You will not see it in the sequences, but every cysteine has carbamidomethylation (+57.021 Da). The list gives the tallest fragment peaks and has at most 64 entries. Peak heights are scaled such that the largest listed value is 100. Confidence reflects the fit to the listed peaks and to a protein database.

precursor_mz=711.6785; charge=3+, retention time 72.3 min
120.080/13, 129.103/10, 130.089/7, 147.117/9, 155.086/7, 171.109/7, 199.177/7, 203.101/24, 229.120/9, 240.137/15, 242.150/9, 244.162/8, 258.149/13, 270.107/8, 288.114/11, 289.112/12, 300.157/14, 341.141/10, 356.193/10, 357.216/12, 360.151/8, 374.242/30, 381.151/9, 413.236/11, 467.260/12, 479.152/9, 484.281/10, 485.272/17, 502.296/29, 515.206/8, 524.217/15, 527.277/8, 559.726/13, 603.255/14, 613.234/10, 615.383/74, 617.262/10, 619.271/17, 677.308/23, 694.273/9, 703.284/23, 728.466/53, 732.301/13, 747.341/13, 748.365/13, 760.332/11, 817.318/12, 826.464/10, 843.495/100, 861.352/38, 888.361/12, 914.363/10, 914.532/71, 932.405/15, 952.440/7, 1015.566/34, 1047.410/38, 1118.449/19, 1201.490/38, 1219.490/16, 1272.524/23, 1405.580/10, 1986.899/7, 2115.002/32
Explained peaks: [(374.242, "y3"), (502.296, "y4"), (615.383, "y5"), (728.466, "y6"), (843.495, "y7"), (914.532, "y8"), (1015.566, "y9"), (603.255, "b5"), (732.301, "b6"), (861.352, "b7"), (1047.410, "b9"), (524.217, "b9 2+"), (1118.449, "b10"), (559.726, "b10 2+"), (1219.490, "b11"), (1405.580, "b13"), (703.284, "b13 2+"), (1986.899, "b18"), (129.103, "y1-H2O"), (130.089, "y1-NH3"), (357.216, "y3-NH3"), (485.272, "y4-NH3"), (826.464, "y7-NH3"), (914.363, "b8-H2O"), (515.206, "b9-H2O 2+"), (1201.490, "b11-H2O"), (1272.524, "b12-H2O"), (694.273, "b13-H2O 2+"), (203.101, "a2"), (229.120, "DL internal"), (242.150, "LQ internal"), (300.157, "ADL internal"), (356.193, "LQN internal"), (413.236, "ADLL internal")]
Proposed sequence: TEEKDEEADATADLLQNLK, 99%
Modifications: none
Elemental formula: C88H145N23O38
Monoisotopic mass: 2132.0121 Da
Error: +0.7 ppm
Share of listed intensity explained: 70%
Order not shown by the fragments: T1-D5, A8-D9, N17-L18

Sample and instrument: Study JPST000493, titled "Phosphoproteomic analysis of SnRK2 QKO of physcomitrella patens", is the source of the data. Sample details: organism: Physcomitrella patens. Protein digestion was performed with trypsin. Instrument | TripleTOF 5600.